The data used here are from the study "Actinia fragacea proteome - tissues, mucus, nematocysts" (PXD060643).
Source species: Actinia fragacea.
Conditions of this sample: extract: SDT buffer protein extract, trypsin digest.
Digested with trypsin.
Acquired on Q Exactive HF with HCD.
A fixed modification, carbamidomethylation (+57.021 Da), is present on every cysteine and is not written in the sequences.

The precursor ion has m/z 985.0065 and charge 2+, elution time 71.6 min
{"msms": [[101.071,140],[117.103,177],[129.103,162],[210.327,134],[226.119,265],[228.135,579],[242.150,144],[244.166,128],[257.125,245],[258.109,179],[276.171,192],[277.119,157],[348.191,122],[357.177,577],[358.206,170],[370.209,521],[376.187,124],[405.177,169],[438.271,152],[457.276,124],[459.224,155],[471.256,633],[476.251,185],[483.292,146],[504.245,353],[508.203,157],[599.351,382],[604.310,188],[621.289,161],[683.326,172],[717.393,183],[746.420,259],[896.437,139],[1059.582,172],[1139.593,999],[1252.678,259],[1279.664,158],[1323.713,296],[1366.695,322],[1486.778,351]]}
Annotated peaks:
471.26	y4
599.35	y5 +K
746.42	y6 +F
1059.58	y9 +AEI
1279.66	y11 +GY
1366.70	y12 +S
228.14	b2 +VQ
357.18	b3 +E
504.25	b4 +F
476.25	a4
376.19	EFV internal
405.18	QEF internal
101.07	Q immonium
Candidates, best first:
1. VQEFVSGYAEIFKPQNI (confidence 99%)
Modified residues: none; Elemental formula: C92H137N21O27; Monoisotopic mass: 1967.9993 Da; Mass error: -0.4 ppm; Cleavages seen: 9 of 16; Source protein: phosphoenolpyruvate carboxykinase (GTP) (LOC116303070, A0A6P8IMW7); Peptide ends: one end was not made by the enzyme; Residues the ladder does not order: V1-Q2, G7-Y8, A9-I11, P14-I17